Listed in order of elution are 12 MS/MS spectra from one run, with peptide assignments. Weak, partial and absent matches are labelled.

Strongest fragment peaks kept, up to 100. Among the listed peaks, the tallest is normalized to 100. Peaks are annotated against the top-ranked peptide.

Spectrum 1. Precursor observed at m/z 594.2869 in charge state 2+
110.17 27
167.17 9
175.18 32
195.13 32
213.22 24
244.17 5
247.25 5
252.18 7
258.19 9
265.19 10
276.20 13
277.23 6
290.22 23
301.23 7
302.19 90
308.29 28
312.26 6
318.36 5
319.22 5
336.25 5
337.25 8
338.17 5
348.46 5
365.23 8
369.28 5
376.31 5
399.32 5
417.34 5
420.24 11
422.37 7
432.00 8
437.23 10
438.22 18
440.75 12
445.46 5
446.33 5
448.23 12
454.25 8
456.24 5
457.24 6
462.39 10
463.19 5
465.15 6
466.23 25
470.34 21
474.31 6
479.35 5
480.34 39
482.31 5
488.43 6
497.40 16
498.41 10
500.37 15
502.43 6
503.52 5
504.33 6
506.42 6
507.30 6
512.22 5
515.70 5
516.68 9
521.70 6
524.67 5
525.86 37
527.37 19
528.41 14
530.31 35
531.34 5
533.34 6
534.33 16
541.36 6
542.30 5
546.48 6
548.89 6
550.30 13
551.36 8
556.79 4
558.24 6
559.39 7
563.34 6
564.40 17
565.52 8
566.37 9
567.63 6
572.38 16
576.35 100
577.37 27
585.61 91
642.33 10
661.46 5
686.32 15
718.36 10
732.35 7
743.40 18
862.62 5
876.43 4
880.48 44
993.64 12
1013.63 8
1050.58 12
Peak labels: nothing assigned
Ranking: no confident match

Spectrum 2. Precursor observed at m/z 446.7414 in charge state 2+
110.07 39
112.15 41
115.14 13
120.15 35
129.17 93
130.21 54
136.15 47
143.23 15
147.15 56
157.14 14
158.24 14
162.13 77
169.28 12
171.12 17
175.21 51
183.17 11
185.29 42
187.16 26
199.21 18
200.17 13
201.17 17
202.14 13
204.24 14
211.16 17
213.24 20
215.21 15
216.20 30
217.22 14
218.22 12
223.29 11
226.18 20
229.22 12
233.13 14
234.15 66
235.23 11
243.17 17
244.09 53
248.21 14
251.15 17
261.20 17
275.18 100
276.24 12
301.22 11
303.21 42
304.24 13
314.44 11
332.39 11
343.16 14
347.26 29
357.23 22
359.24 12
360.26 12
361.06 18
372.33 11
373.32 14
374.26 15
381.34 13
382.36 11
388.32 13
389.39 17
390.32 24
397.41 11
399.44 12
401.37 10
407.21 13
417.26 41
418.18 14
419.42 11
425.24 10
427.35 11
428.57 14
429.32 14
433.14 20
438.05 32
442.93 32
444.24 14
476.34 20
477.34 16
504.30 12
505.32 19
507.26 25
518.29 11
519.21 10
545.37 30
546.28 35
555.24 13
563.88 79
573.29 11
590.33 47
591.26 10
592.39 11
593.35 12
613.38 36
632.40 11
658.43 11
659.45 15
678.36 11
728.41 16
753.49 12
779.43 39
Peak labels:
147.15,y1+
234.15,y2+
347.26,y3+
476.34,y4+
590.33,y5+
753.49,y6+
303.21,b2+
417.26,b3+
546.28,b4+
659.45,b5+
129.17,y1-H2O+
216.20,y2-H2O+
728.41,b6-H2O+
112.15,a1+
275.18,a2+
438.05,parent-H2O++
136.15,Y immonium
418.18,b3+ isotope
591.26,y5+ isotope
Ranking:
1. (+26.02)-IYNEISK (confidence 0.80)

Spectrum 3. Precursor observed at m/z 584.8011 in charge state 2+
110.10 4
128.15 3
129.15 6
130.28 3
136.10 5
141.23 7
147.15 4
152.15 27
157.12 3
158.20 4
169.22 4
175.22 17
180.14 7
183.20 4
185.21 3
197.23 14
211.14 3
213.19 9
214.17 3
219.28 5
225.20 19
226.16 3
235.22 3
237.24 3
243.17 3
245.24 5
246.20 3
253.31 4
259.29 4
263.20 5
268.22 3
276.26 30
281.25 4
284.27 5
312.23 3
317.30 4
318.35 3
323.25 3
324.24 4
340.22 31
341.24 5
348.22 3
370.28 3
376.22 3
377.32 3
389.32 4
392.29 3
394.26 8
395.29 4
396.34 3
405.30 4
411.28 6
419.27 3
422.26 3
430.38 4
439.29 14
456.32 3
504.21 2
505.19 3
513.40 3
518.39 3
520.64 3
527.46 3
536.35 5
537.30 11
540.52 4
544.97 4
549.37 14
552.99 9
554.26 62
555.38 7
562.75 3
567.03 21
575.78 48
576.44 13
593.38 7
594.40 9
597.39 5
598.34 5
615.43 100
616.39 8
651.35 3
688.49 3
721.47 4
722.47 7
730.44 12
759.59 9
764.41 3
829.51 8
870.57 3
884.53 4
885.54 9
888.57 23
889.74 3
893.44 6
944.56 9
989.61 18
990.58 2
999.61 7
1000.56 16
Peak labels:
175.22,y1+
276.26,y2+
389.32,y3+
518.39,y4+
688.49,y6+
759.59,y7+
888.57,y8+
989.61,y9+
180.14,b1+
281.25,b2+
594.40,b5+
651.35,b6+
893.44,b8+
158.20,y1-NH3+
870.57,y8-H2O+
263.20,b2-H2O+
392.29,b3-H2O+
152.15,a1+
253.31,a2+
575.78,parent-H2O++
110.10,H immonium
889.74,y8+ isotope
990.58,y9+ isotope
Ranking:
1. (+42.01)-HTEALGELTR (confidence 0.45)
2. (+42.01)-HTEALGEITR (confidence 0.45)
Leucine and isoleucine cannot be told apart here.

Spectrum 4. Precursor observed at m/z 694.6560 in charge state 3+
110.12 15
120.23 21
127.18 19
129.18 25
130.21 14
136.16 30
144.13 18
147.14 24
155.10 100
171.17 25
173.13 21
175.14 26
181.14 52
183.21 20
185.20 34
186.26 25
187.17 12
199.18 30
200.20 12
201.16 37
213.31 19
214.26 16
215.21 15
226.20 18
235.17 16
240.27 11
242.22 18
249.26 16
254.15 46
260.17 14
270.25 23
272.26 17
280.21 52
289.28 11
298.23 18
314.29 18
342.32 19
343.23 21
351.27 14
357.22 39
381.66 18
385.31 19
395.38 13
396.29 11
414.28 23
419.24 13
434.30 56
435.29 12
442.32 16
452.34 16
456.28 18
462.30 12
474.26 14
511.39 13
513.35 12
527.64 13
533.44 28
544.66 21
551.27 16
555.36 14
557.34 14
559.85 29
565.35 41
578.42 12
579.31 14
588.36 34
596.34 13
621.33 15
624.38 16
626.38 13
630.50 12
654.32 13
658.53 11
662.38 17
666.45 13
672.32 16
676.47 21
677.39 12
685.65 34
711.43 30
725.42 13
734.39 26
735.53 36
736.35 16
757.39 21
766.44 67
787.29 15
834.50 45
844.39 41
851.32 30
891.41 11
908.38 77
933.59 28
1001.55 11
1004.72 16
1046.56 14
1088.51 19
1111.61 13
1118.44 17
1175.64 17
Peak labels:
175.14,y1+
289.28,y2+
474.26,y4+
621.33,y5+
736.35,y6+
851.32,y7+
908.38,y8+
511.39,y9++
1118.44,y10+
559.85,y10++
766.44,y15++
155.10,b2+
254.15,b3+
351.27,b4+
452.34,b5+
343.23,y3-NH3+
456.28,y4-H2O+
434.30,b5-H2O+
226.20,a3+
435.29,b5-H2O+ isotope
Ranking:
1. (+26.02)-AGVPTVPGSDGPLGDDM(+15.99)NANR (confidence 0.90)

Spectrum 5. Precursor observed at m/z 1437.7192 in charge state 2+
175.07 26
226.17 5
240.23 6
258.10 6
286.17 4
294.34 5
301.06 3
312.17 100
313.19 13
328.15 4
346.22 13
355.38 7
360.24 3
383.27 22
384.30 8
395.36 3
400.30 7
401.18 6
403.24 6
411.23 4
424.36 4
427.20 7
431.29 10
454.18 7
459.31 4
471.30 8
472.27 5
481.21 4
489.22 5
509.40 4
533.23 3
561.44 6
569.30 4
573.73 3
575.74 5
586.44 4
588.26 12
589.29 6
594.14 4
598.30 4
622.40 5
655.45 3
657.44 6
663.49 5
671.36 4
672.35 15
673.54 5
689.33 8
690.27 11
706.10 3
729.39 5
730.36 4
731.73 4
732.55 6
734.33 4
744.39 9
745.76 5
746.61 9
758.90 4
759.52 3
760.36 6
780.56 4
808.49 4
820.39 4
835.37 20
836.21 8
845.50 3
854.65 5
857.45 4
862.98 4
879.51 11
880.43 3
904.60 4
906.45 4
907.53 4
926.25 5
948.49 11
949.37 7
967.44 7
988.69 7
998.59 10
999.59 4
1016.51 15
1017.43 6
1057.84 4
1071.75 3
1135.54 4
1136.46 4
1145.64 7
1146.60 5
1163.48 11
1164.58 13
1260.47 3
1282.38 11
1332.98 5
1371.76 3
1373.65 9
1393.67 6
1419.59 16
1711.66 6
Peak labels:
175.07,y1+
312.17,y2+
427.20,y3+
657.44,y5+
744.39,y6+
857.45,y7+
258.10,b2+
355.38,b3+
879.51,b7+
1016.51,b8+
1163.48,b9+
967.44,y8-H2O+
240.23,b2-H2O+
998.59,b8-H2O+
1145.64,b9-H2O+
1135.54,a9+
880.43,b7+ isotope
1017.43,b8+ isotope
Ranking:
1. EKPTFIYHFPASQASLAQISTEDHR as its M+1 isotope (confidence 0.85)
2. EKPTFIYHFPASQASLAQ(+0.98)ISTEDHR (confidence 0.05)
3. EKPTFIYHFPASQ(+0.98)ASLAQISTEDHR (confidence 0.05)
Either deamidation, or the instrument picked a heavier isotope.

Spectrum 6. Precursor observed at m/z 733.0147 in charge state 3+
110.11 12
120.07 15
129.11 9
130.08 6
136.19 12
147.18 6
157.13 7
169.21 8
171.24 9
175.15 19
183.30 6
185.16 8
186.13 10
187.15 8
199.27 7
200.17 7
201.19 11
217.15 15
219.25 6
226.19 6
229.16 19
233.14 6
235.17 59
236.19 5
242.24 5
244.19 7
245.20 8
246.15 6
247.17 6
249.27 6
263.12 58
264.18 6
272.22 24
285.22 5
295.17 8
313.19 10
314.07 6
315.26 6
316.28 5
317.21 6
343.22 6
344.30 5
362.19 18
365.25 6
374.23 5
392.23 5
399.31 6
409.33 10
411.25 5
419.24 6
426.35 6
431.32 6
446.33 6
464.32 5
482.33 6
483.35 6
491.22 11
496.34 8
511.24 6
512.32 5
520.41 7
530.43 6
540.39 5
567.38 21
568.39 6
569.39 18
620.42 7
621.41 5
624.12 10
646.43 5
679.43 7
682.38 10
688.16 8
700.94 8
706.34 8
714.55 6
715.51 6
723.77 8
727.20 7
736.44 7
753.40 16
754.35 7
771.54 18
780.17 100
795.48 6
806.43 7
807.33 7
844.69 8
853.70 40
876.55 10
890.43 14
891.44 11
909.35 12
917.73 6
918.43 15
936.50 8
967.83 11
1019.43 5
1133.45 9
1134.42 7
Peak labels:
175.15,y1+
272.22,y2+
409.33,y3+
496.34,y4+
753.40,y6+
890.43,y7+
1019.43,y8+
1133.45,y9+
624.12,y10++
780.17,y13++
853.70,y14++
569.39,y14+++
918.43,y15++
967.83,y16++
263.12,b2+
362.19,b3+
491.22,b4+
157.13,y1-H2O+
392.23,y3-NH3+
245.20,b2-H2O+
235.17,a2+
567.38,y5+ or y9++
110.11,H immonium
120.07,F immonium
754.35,y6+ isotope
1134.42,y9+ isotope
Ranking:
1. DFVEFPSQINEHWASHPR as its M+1 isotope (confidence 0.95)

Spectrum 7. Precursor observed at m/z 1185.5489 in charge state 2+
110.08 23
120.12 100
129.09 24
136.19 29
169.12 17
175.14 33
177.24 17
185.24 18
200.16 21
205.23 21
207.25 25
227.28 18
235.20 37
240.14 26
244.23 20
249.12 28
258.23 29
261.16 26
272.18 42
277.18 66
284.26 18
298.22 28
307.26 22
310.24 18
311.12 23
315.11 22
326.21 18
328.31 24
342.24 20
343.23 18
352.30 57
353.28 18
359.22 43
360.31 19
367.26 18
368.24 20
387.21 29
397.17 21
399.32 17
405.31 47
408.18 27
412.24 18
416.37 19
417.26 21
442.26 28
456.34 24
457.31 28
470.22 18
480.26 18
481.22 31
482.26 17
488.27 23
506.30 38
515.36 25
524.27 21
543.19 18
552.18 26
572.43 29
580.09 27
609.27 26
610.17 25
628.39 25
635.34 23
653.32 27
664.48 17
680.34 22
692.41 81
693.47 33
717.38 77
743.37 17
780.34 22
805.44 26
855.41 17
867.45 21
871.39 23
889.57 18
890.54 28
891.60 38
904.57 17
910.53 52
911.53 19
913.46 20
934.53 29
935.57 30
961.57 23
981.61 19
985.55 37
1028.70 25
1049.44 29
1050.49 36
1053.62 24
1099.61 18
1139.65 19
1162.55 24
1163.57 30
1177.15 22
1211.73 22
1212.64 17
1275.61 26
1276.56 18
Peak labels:
175.14,y1+
272.18,y2+
359.22,y3+
506.30,y4+
635.34,y5+
692.41,y6+
805.44,y7+
934.53,y8+
1049.44,y9+
1162.55,y10+
1275.61,y11+
205.23,b2+
352.30,b3+
481.22,b4+
609.27,b5+
680.34,b6+
342.24,y3-NH3+
488.27,y4-H2O+
120.12,F immonium
353.28,b3+ isotope
693.47,y6+ isotope
1276.56,y11+ isotope
Ranking:
1. GFFEQAN(+0.98)GGSVLLDEIGEM(+15.99)SPR (confidence 0.90)

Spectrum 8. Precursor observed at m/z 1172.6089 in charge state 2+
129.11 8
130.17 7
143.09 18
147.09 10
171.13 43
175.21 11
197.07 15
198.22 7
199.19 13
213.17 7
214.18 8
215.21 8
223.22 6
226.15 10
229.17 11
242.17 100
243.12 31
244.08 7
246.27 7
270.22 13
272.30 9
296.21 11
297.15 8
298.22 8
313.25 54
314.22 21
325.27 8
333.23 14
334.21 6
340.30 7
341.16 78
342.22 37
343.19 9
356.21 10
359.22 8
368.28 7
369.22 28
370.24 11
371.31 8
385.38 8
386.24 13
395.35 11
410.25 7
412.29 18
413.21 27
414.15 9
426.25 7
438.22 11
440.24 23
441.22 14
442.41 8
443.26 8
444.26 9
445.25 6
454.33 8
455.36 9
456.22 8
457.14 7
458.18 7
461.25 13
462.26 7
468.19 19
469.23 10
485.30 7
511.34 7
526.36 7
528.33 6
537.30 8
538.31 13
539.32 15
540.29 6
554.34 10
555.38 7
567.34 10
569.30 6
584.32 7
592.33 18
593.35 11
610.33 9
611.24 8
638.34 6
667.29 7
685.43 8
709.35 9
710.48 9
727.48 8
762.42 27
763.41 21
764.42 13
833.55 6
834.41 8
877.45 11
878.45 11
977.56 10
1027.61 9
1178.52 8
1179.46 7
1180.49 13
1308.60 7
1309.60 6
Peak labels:
147.09,y1+
246.27,y2+
333.23,y3+
461.25,y4+
592.33,y5+
762.42,y7+
877.45,y8+
1178.52,y11+
171.13,b2+
242.17,b3+
341.16,b4+
440.24,b5+
554.34,b6+
129.11,y1-H2O+
229.17,y2-NH3+
444.26,y4-NH3+
537.30,b6-NH3+
709.35,b8-NH3+
143.09,a2+
214.18,a3+
313.25,a4+
412.29,a5+
526.36,a6+
1179.46,y11+ isotope
Ranking:
1. VAAVVNN(+0.98)GVVLESDVDGLMQSVK (confidence 0.50)
2. VAAVVN(+0.98)NGVVLESDVDGLMQSVK (confidence 0.40)
The site of the modification is ambiguous.

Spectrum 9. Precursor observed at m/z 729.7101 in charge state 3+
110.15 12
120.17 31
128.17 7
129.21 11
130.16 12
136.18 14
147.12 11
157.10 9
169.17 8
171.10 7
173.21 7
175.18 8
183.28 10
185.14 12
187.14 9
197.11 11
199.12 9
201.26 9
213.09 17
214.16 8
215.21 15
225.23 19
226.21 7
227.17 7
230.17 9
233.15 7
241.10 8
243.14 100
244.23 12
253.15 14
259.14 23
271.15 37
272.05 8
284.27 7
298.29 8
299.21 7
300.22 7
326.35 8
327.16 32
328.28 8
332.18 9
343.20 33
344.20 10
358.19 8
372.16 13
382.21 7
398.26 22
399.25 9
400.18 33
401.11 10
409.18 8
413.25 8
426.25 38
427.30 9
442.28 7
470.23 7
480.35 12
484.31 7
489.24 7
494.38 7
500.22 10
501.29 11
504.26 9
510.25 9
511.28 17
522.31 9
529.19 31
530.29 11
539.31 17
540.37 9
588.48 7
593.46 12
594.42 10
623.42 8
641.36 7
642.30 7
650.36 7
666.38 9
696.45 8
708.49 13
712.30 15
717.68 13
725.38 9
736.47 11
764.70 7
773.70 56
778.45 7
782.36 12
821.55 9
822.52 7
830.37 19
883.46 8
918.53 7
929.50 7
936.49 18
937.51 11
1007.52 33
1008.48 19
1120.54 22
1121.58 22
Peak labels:
147.12,y1+
343.20,y3+
480.35,y4+
593.46,y5+
708.49,y6+
821.55,y7+
936.49,y8+
1007.52,y9+
504.26,y9++
1120.54,y10+
725.38,y13++
773.70,y14++
271.15,b2+
400.18,b3+
529.19,b4+
642.30,b5+
918.53,y8-H2O+
382.21,b3-H2O+
243.14,a2+
372.16,a3+
110.15,H immonium
401.11,b3+ isotope
530.29,b4+ isotope
937.51,y8+ isotope
1008.48,y9+ isotope
Ranking:
1. (+42.01)-DLEEIPDNVIADLDIHPVK (confidence 0.70)

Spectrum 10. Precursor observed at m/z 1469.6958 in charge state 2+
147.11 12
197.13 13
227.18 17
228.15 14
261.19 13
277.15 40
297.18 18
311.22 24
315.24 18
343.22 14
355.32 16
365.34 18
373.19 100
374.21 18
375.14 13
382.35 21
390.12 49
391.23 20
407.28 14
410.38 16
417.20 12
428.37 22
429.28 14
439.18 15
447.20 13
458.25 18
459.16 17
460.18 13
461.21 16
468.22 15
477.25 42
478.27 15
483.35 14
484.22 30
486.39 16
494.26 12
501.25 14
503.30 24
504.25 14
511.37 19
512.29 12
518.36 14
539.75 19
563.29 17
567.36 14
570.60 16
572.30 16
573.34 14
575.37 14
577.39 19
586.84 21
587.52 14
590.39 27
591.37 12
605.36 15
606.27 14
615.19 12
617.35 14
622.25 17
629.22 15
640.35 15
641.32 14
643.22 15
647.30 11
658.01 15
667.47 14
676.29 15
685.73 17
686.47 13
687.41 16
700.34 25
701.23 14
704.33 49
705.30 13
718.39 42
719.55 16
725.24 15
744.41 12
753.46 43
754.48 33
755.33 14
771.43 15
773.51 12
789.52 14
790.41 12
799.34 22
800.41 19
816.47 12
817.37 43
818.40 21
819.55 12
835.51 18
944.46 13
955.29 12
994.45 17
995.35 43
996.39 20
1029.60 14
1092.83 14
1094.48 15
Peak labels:
147.11,y1+
373.19,y3+
501.25,y4+
687.41,y5+
994.45,y7+
315.24,b4+
428.37,b5+
575.37,b6+
704.33,b7+
817.37,b8+
484.22,y4-NH3+
297.18,b4-H2O+
410.38,b5-H2O+
799.34,b8-H2O+
676.29,a7+
374.21,y3+ isotope
705.30,b7+ isotope
818.40,b8+ isotope
Ranking:
1. GAVSLM(+15.99)EIPTTGETLDN(+0.98)VVC(+57.02)FWQPEK (confidence 0.60)
2. GAVSLM(+15.99)EIPTTGETLDNVVC(+57.02)FWQ(+0.98)PEK (confidence 0.25)

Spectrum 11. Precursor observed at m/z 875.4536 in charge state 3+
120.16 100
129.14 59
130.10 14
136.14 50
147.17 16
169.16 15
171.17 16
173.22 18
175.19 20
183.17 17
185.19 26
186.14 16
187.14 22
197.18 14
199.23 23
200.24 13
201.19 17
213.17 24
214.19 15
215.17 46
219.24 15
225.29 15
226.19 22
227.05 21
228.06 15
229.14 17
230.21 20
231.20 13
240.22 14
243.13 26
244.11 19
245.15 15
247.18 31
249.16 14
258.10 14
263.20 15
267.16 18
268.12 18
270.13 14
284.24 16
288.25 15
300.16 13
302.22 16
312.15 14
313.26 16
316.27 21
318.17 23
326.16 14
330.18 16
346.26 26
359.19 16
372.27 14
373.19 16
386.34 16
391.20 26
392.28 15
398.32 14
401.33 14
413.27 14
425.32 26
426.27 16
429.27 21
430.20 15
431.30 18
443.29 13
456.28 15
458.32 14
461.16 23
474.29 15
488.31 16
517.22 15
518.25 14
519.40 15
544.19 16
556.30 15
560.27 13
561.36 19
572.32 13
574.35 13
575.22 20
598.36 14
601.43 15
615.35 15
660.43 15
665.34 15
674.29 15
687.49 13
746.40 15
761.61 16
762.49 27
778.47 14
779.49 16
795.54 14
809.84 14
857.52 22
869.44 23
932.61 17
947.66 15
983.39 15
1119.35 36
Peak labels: nothing assigned
Ranking: no reliable match

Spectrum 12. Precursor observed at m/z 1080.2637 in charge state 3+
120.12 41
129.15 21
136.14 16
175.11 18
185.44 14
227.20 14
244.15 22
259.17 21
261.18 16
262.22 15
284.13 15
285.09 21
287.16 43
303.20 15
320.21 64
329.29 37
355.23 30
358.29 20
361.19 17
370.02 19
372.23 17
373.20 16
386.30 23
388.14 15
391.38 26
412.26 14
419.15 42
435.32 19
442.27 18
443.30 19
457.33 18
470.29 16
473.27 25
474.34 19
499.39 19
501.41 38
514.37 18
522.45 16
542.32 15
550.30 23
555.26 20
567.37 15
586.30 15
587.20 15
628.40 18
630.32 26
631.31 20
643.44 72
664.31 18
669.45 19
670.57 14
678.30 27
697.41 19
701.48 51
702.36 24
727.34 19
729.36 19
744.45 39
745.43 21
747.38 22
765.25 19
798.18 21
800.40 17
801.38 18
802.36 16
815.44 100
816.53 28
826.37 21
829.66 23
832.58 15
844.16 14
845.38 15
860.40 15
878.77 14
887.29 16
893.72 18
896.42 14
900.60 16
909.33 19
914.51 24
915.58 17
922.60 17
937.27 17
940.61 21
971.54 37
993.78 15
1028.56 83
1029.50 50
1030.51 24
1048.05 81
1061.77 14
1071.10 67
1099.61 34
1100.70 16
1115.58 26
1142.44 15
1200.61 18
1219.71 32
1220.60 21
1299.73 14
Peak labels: nothing assigned
Ranking: not identified

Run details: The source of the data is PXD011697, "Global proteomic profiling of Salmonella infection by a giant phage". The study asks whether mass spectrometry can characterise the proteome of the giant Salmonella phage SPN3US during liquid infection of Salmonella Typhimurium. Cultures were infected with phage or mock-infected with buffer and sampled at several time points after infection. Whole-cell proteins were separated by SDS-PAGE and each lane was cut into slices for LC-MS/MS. The sample: organism: Salmonella enterica serovar Typhimurium; material: cells; medium: M9CA medium with glucose. Proteolysis: trypsin. What were the spectra measured on? Orbitrap Fusion Lumos. Fragment tolerance: 0.5 m/z.